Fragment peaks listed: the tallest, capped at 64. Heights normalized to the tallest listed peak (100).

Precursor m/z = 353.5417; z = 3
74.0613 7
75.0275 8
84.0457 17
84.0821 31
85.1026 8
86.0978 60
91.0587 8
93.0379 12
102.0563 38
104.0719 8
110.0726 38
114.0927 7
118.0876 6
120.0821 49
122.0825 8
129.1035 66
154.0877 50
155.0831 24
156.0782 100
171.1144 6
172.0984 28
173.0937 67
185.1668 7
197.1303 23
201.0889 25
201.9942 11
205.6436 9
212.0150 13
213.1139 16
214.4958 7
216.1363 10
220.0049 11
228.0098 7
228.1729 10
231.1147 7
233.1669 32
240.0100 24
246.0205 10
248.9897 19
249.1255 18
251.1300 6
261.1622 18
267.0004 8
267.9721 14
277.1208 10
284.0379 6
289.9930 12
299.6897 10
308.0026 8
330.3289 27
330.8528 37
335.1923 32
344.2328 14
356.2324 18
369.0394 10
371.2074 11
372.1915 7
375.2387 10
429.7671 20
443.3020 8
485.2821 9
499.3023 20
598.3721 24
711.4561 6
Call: AEFLVKSKH, 99%
Modified residues: none
Calculated mass: 1057.5920 Da
Mass error: +10.6 ppm
Intensity explained: 45%
Bond coverage: 6 of 8
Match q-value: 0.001
Source protein: Lysine-specific histone demethylase 1A (KDM1A, O60341)
Location: 476-484
Protein's organism: Homo sapiens
Observed mass: 1057.603 Da
Fragment assignments: y1 +H = 156.0782, y3 +SK = 371.2074, y4 +K = 499.3023, y5 +V = 598.3721, y5++ = 299.6897, y6 +L = 711.4561, y6++ = 356.2324, y7++ +F = 429.7671, b2 +AE = 201.0889, y8-H2O++ = 485.2821, a2 = 173.0937, internal KSK = 344.2328, internal VKSK = 443.3020, Imm-E-H2O = 84.0457, Imm-K-NH3 = 84.0821, Imm-L/I = 86.0978, Imm-E = 102.0563, Imm-H = 110.0726, Imm-F = 120.0821

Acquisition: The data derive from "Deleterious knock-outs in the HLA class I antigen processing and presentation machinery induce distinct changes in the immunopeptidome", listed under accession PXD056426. Origin (species): Homo sapiens. Recorded for this sample: strain: HAP1; material: cultured cells; extract: HLA class I immunopeptides (W6/32 immunoprecipitation). The spectra come from peptides that were not subjected to protease digestion. Spectra were acquired by HCD fragmentation; the instrument was Q Exactive HF.